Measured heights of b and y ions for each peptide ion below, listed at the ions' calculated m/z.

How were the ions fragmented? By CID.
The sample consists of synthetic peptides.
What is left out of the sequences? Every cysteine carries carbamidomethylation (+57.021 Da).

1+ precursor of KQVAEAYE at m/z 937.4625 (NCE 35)
```text
- 311.124 0.04 y2
- 356.229 0.05 b3
- 382.161 0.02 y3
- 427.266 0.13 b4
- 511.203 0.01 y4
- 556.309 0.26 b5
- 582.241 0.04 y5
- 627.346 0.62 b6
- 681.309 0.05 y6
- 790.409 1.00 b7
- 809.368 0.09 y7
```

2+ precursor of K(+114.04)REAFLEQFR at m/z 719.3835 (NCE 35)
```text
- 322.187 0.13 y2
- 346.690 0.01 y5^2+
- 373.701 0.02 b5^2+
- 399.246 0.19 b2
- 430.243 0.05 b6^2+
- 450.246 0.77 y3
- 455.743 0.03 y7^2+
- 494.764 0.10 b7^2+
- 520.264 0.02 y8^2+
- 528.289 0.16 b3
- 558.793 0.12 b8^2+
- 579.289 0.20 y4
- 598.315 0.16 y9^2+
- 599.326 0.13 b4
- 632.328 0.12 b9^2+
- 692.373 0.51 y5
- 746.394 0.23 b5
- 839.441 0.23 y6
- 859.478 0.41 b6
- 910.478 0.49 y7
- 988.521 1.00 b7
- 1039.521 0.61 y8
- 1116.580 0.32 b8
- 1263.648 0.22 b9
```

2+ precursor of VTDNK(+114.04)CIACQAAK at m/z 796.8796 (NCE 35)
```text
- 289.187 0.11 y3
- 316.150 0.01 b3
- 417.246 0.11 y4
- 430.193 0.02 b4
- 473.227 0.02 b7^2+
- 577.276 0.58 y5
- 582.287 0.16 y9^2+
- 639.308 0.48 y10^2+
- 648.313 1.00 y6
- 652.790 0.03 b10^2+
- 672.331 0.28 b5
- 688.308 0.14 b11^2+
- 696.822 0.71 y11^2+
- 723.827 0.06 b12^2+
- 747.345 0.38 y12^2+
- 761.397 0.45 y7
- 832.362 0.10 b6
- 921.428 0.95 y8
- 945.446 0.41 b7
- 1016.483 0.28 b8
- 1163.566 0.20 y9
- 1176.514 0.09 b9
- 1277.609 0.03 y10
- 1304.572 0.07 b10
- 1375.609 0.11 b11
- 1392.636 0.04 y11
- 1446.646 0.13 b12
```

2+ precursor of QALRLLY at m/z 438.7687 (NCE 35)
```text
- 182.081 1.00 y1
- 200.103 0.05 b2
- 291.690 0.04 b5^2+
- 295.165 0.12 y2
- 313.187 0.04 b3
- 339.221 0.32 y5^2+
- 348.232 0.27 b6^2+
- 408.249 0.05 y3
- 469.288 0.02 b4
- 564.350 0.09 y4
- 582.372 0.07 b5
- 677.434 0.18 y5
- 695.456 0.32 b6
```

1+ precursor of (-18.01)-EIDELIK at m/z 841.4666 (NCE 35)
```text
- 260.197 0.04 y2
- 340.150 0.03 b3
- 373.281 0.12 y3
- 469.193 1.00 b4
- 502.324 0.02 y4
- 582.277 0.41 b5
- 617.350 0.04 y5
- 695.361 0.06 b6
- 730.435 0.02 y6
```

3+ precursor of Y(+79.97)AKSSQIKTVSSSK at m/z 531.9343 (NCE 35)
```text
- 234.145 0.03 y2
- 304.666 0.06 y6^2+
- 315.074 0.02 b2
- 321.177 0.04 y3
- 368.714 0.11 y7^2+
- 373.149 0.02 b6^2+
- 408.209 0.14 y4
- 425.256 0.07 y8^2+
- 429.691 0.10 b7^2+
- 443.169 0.07 b3
- 489.285 0.05 y9^2+
- 493.739 0.06 b8^2+
- 507.277 0.20 y5
- 544.263 0.14 b9^2+
- 576.317 0.38 y11^2+
- 593.797 0.04 b10^2+
- 608.325 1.00 y6
- 617.233 0.03 b5
- 637.313 0.03 b11^2+
- 640.364 0.21 y12^2+
- 675.883 0.09 y13^2+
- 680.829 0.06 b12^2+
- 724.345 0.06 b13^2+
- 736.420 0.32 y7
- 745.292 0.25 b6
- 849.504 0.06 y8
- 858.376 0.40 b7
- 986.471 0.07 b8
```

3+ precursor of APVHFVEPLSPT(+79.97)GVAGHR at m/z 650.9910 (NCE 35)
```text
- 220.622 0.04 y4^2+
- 268.166 0.08 b3
- 270.156 0.01 y5^2+
- 298.667 0.12 y6^2+
- 312.178 0.05 y2
- 326.184 0.01 b6^2+
- 369.199 0.26 y3
- 389.174 1.00 y7^2+
- 390.706 0.10 b7^2+
- 405.224 0.16 b4
- 437.700 0.77 y8^2+
- 439.232 0.20 b8^2+
- 440.236 0.88 y4
- 481.216 0.51 y9^2+
- 495.774 0.09 b9^2+
- 537.758 0.25 y10^2+
- 539.305 0.33 y5
- 552.293 0.23 b5
- 586.285 0.71 y11^2+
- 587.816 0.22 b11^2+
- 596.326 0.39 y6
- 678.323 0.04 b12^2+
- 700.340 0.13 y13^2+
- 706.834 0.10 b13^2+
- 756.368 0.21 b14^2+
- 773.874 0.29 y14^2+
- 777.340 0.17 y7
- 780.404 0.60 b7
- 791.887 0.11 b15^2+
- 820.398 0.08 b16^2+
- 842.404 0.29 y15^2+
- 874.393 0.27 y8
- 877.457 0.09 b8
- 888.927 0.11 b17^2+
- 891.938 0.06 y16^2+
- 940.464 0.03 y17^2+
- 961.425 0.20 y9
- 990.541 0.38 b9
- 1074.509 0.06 y10
- 1077.573 0.62 b10
- 1171.562 0.02 y11
```

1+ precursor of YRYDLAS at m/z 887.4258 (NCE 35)
```text
- 320.172 0.08 b2
- 483.235 0.03 b3
- 598.262 1.00 b4
- 711.346 0.29 b5
- 724.362 0.02 y6
- 782.383 0.63 b6
```

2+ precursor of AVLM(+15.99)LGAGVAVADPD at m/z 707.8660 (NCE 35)
```text
- 231.098 0.50 y2
- 284.197 0.03 b3
- 346.124 0.30 y3
- 417.162 0.15 y4
- 431.232 0.08 b4
- 516.230 0.30 y5
- 544.316 0.15 b5
- 587.267 0.43 y6
- 601.338 0.15 b6
- 672.375 0.40 b7
- 686.336 0.50 y7
- 729.396 0.05 b8
- 743.357 0.25 y8
- 814.394 0.12 y9
- 828.465 0.68 b9
- 871.416 0.23 y10
- 899.502 0.38 b10
- 984.500 0.18 y11
- 998.570 0.53 b11
- 1069.607 0.55 b12
- 1131.535 0.12 y12
- 1184.634 1.00 b13
```